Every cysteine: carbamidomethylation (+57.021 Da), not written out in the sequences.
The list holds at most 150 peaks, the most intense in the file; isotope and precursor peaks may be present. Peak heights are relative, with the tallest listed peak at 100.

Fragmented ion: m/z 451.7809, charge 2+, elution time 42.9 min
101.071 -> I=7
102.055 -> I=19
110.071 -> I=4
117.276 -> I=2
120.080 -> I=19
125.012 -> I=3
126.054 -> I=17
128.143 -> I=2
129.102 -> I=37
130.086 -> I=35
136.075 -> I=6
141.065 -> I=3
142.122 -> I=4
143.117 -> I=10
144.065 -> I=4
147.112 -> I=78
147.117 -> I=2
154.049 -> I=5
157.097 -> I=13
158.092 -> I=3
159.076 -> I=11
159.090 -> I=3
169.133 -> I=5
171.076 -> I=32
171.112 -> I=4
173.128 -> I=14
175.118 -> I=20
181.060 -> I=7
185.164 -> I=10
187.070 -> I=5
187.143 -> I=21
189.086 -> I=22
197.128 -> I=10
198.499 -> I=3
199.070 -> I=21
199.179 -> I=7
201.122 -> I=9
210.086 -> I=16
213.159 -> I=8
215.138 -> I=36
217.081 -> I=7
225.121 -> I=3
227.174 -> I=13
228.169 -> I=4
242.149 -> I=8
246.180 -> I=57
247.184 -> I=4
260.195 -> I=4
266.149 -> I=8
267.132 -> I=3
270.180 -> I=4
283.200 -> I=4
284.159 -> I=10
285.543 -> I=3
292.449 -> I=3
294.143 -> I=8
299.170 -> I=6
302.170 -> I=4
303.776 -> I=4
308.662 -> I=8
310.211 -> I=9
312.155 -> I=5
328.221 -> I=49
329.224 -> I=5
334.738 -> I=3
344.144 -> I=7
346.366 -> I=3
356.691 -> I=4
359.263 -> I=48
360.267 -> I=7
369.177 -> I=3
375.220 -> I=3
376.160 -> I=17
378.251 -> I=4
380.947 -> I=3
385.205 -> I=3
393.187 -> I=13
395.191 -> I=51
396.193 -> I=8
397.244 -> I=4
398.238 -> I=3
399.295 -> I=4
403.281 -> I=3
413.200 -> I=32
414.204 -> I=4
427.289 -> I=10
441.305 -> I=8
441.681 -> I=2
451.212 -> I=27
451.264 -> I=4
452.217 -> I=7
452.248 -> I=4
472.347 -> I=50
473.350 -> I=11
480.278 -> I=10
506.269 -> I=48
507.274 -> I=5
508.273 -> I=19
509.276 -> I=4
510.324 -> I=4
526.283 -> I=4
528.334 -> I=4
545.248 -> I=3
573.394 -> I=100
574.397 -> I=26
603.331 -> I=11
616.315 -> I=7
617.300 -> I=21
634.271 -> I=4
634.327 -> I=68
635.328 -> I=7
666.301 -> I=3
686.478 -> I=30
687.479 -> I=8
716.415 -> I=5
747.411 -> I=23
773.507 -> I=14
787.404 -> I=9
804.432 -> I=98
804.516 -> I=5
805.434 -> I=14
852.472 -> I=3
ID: ESLTLLVK
Posterior probability: 0.99
Other candidates: none
Modified residues: none
Monoisotopic mass: 901.5484 Da
Error: -1.3 ppm
Intensity explained: 43%
Observed mass: 901.547 Da
What each peak is: 102.055 a1, 129.102 y1-H2O, 130.086 y1-NH3, 147.112 y1, 189.086 a2, 199.070 b2-H2O, 217.081 b2, 228.169 y2-H2O, 246.180 y2, 247.184 y2 M+1, 302.170 a3, 310.211 int. LTL-H2O, 312.155 b3-H2O, 328.221 int. LTL, 329.224 int. LTL M+1, 334.738 y6-H2O 2+, 359.263 y3, 360.267 y3 M+1, 378.251 y7-H2O 2+, 413.200 b4-H2O, 414.204 b4-H2O M+1, 427.289 int. TLLV, 441.305 int. LTLL, 472.347 y4, 473.350 y4 M+1, 526.283 b5-H2O, 573.394 y5, 574.397 y5 M+1, 686.478 y6, 687.479 y6 M+1, 773.507 y7

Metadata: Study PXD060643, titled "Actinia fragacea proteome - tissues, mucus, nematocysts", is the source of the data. This one is from Actinia fragacea. Conditions of this sample: extract: SDT buffer protein extract, trypsin digest. Protease: trypsin. Acquisition: HCD on Q Exactive HF.